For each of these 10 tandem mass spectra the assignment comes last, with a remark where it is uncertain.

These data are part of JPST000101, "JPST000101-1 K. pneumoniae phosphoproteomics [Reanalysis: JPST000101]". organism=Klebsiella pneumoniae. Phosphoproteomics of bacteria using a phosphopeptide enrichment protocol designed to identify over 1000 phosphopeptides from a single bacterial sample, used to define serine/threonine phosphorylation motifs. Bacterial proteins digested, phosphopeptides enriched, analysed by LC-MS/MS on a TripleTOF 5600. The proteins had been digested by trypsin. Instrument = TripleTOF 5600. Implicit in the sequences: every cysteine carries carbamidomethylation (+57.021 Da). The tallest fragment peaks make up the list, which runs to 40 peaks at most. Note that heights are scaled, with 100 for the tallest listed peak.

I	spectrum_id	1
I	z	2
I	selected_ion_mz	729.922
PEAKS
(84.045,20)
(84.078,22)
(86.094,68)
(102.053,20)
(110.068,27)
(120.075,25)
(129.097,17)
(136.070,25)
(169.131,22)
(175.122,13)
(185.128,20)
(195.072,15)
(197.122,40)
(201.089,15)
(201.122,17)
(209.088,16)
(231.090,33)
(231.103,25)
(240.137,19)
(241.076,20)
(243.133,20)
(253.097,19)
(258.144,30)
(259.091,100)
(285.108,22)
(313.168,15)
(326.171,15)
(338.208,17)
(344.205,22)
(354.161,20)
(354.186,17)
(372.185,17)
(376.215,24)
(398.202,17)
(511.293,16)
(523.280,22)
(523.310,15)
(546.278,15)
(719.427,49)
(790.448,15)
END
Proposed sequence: EELLAIAPVFTQK (prob. 0.40)
Fragment ions: imm. E-H2O at 84.045, imm. L/I at 86.094, y2-NH3 at 258.144, b2 at 259.091, b3-H2O at 354.161, y3 at 376.215, y4 at 523.280, y7 at 790.448

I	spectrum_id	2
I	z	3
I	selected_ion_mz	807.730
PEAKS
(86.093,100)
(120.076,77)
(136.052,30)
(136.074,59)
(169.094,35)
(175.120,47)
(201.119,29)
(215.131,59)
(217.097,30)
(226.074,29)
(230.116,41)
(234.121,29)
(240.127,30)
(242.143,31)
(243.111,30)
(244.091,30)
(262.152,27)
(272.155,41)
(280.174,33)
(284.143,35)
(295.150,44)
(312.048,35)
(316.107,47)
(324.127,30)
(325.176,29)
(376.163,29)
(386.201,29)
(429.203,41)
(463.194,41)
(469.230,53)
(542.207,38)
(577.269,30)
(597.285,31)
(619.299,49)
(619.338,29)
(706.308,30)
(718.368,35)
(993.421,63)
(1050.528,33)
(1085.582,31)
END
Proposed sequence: FAEDLIFFNSGEANFVELSDR picked at isotope +1 (prob. 0.55)
Fragment ions: y1 at 175.120, y5 at 619.299, y6 at 718.368, y9 at 1050.528

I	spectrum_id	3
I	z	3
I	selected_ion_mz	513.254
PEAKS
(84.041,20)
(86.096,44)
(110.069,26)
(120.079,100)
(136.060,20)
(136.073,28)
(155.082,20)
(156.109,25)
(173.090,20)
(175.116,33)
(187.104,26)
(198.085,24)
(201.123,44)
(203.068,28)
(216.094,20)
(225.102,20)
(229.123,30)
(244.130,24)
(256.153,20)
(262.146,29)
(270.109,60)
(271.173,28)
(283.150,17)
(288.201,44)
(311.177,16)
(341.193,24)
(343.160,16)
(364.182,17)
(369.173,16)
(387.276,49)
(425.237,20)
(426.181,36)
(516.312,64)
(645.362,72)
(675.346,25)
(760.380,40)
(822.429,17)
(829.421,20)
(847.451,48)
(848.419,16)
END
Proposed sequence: VDLNTFSDEEVLR picked at isotope +1 (prob. 0.75) / VDLN[Deamidated]TFSDEEVLR (prob. 0.25)
Deamidation and a 13C precursor both add about 1 Da.
From protein: DNA-directed RNA polymerase subunit beta (rpoB, A6TGP0)
Fragment ions (top candidate): imm. L/I at 86.096, imm. F at 120.079, y1 at 175.116, a2 at 187.104, y2-NH3 at 271.173, y2 at 288.201, internal DLN at 343.160, y3 at 387.276, y4 at 516.312, y5 at 645.362, y6 at 760.380, y7-H2O at 829.421

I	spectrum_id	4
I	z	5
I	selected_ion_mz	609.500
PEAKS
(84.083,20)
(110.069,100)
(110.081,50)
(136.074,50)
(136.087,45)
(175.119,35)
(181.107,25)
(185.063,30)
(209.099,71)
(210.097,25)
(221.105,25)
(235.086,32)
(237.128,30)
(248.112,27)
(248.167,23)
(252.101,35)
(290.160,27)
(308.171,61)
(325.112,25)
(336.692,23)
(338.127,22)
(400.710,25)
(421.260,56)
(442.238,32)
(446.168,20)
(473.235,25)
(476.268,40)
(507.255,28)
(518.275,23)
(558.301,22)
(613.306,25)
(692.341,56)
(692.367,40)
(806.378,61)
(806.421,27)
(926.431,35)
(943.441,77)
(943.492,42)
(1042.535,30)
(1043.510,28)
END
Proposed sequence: HAVIHNQTN[Deamidated]GSTYTPLQHVHNGQGQFR picked at isotope +1 (prob. 0.75)
Fragment ions: imm. H at 110.069, imm. Y at 136.074, y1 at 175.119, a2 at 181.107, b3-H2O at 290.160, b3 at 308.171, b7^2 at 400.710, b4 at 421.260, b8-H2O^2 at 442.238, y6 at 692.341, y7 at 806.378, y8-NH3 at 926.431, y8 at 943.441, y9 at 1042.535

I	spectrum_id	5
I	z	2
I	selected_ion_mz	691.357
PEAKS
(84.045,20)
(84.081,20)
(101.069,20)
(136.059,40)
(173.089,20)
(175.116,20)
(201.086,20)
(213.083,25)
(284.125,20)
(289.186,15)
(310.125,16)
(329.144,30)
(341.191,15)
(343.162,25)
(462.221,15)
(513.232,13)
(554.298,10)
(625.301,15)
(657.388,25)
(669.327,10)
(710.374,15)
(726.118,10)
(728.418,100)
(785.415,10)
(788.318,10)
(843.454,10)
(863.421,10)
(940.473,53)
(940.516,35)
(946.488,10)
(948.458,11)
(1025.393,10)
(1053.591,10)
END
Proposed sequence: AEQLPDAPSINAR (prob. 0.50)
Fragment ions: imm. E-H2O at 84.045, imm. Q at 101.069, a2 at 173.089, y1 at 175.116, b2 at 201.086, b3 at 329.144, y9-NH3^2 at 462.221, y7 at 728.418, y9 at 940.473

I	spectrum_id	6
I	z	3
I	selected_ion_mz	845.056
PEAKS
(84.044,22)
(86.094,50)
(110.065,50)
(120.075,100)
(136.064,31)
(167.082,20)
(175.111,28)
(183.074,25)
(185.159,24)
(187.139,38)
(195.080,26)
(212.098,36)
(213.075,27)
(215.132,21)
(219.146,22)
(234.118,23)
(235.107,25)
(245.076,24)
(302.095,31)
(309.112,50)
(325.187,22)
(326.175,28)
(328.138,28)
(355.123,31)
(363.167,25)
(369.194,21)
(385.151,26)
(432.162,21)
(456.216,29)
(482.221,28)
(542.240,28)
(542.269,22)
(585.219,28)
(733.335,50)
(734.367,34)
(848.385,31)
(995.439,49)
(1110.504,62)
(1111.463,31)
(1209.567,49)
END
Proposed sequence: EAGDETIVFTNFVDFDSSW[Trp->Kynurenin]GHR (prob. 0.40)
Fragment ions: imm. E-H2O at 84.044, imm. L/I at 86.094, b2-H2O at 183.074, b4-H2O at 355.123, internal FTN at 363.167, y3 at 369.194, y4-NH3 at 542.240, b6-H2O at 585.219, y6 at 733.335, y8 at 995.439

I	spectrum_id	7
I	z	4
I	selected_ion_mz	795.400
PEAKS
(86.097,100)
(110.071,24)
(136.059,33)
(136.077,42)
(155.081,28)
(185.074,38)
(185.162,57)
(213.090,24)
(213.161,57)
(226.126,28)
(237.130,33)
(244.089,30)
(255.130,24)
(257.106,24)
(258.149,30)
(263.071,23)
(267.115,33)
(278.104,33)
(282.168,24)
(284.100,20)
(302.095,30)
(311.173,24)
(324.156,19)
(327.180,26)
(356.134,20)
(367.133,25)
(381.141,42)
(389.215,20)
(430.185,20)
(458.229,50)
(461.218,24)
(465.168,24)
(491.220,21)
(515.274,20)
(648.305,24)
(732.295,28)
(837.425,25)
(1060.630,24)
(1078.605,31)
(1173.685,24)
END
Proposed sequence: no peptide assigned

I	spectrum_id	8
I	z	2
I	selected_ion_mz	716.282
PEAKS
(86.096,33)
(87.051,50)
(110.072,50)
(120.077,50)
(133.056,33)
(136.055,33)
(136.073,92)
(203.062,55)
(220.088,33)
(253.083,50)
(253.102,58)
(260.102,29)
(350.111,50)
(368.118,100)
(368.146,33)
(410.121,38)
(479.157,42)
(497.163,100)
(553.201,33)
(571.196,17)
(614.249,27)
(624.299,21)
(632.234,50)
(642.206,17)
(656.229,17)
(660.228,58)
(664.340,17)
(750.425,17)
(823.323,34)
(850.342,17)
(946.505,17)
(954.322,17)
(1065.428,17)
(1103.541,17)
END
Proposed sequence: DHDEYYNQFSN (prob. 0.45)
Fragment ions: imm. H at 110.072, imm. Y at 136.073, y2-NH3 at 203.062, b3-H2O at 350.111, b3 at 368.118, b4-H2O at 479.157, b4 at 497.163, a5 at 632.234, b5-H2O at 642.206, b5 at 660.228

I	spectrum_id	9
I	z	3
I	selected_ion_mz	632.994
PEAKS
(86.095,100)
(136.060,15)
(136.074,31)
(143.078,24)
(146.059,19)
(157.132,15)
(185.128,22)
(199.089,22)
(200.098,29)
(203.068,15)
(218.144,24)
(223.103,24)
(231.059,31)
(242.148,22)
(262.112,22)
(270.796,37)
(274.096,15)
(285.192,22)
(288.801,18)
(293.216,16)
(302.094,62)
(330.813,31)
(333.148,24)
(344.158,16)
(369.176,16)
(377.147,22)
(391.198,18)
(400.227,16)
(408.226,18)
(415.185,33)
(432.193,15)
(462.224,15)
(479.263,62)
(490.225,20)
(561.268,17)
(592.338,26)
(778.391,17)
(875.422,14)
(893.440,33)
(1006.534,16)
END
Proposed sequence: AAGLASYSGLIDDAIAW[Trp->Kynurenin]AK (prob. 0.35)
Fragment ions: imm. L/I at 86.095, y3-NH3 at 391.198, y3 at 408.226, internal IDDA at 415.185, y4 at 479.263, y8-H2O at 875.422, y8 at 893.440, y9 at 1006.534

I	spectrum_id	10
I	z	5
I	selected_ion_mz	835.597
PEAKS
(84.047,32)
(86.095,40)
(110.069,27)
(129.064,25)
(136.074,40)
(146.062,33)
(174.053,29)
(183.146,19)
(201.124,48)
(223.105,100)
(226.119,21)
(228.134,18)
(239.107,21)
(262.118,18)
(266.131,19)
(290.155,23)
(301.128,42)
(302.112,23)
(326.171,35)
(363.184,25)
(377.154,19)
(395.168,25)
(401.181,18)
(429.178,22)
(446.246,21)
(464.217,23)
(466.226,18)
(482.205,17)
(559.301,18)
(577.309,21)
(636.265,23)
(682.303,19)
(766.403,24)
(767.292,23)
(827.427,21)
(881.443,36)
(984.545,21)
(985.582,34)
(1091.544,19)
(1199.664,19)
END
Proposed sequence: VSILDENIAHNDKPGLYHHEEYIDMCRGPHVPNM[Oxidation]R picked at isotope +1 (prob. 0.25) / VSILDENIAHNDKPGLYHHEEYIDM[Oxidation]CRGPHVPNMR picked at isotope +1 (prob. 0.25)
Localization is not certain.
Fragment ions (top candidate): imm. L/I at 86.095, imm. H at 110.069, imm. Y at 136.074